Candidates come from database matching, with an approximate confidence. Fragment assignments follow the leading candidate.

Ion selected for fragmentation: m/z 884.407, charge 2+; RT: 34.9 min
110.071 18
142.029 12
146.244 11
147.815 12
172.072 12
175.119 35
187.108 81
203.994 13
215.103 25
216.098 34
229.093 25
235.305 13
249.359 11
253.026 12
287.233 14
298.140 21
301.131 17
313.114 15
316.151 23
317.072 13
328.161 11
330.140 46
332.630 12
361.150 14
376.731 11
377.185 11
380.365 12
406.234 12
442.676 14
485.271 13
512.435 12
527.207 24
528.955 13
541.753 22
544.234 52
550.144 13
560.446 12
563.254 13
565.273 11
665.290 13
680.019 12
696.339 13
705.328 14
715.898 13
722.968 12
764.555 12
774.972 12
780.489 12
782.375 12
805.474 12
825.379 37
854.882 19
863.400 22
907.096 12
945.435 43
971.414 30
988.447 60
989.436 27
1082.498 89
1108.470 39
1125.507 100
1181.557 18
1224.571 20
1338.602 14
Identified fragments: y1 (175.119); y5 (696.339); y6 (825.379); y7 (988.447); y8 (1125.507); y8^2 (563.254); y9 (1224.571); y10 (1338.602); b2 (215.103); b3 (316.151); b5 (544.234); y4-NH3 (565.273); y7-NH3 (971.414); y8-NH3 (1108.470); b3-H2O (298.140); b5-NH3 (527.207); a2 (187.108); int TN (216.098); int NN (229.093); int NNV (328.161); int TNN (330.140); immonium H (110.071)
Candidate: DVTNNVHYENYR[+0.9840]SR
Match confidence: 80%
Next best: DVTNNVHYEN[+0.9840]YRSR 20%
Protein: Septin-7 (SEPTIN7, Q16181) | Residues: 299-312 | Species: Homo sapiens | Observed mass: 1766.799 Da

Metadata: Species sampled: Homo sapiens. The sample: clinical group: histologically normal; time: adult; material: retina; extract: basic reversed-phase peptide fractionation; method: basic reversed-phase fractionation, LTQ Orbitrap Elite; fraction: 21. The protease here was trypsin. The method of fragmentation was HCD.